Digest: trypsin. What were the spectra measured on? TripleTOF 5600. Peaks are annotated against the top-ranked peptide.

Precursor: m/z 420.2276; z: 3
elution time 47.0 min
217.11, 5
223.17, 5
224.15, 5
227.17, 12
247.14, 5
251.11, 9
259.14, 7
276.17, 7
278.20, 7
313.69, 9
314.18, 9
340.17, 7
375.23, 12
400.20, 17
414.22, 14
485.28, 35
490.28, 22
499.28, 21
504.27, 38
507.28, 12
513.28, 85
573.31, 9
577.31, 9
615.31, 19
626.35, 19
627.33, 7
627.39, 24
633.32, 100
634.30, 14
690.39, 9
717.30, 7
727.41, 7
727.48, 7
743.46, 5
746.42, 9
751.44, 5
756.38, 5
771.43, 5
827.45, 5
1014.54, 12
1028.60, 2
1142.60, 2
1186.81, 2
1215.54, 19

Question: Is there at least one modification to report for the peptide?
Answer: None to report.

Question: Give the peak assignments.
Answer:
ion	m/z
y2+	276.17
y3+	375.23
y4+	504.27
y5+	633.32
y6+	746.42
b3+	400.20
b4+	513.28
b5+	626.35
b5++	313.69
y2-NH3+	259.14
y5-H2O+	615.31
a4+	485.28
prec-H2O+++	414.22

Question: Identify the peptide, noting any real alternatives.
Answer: RENLLEEVTR (confidence 99%)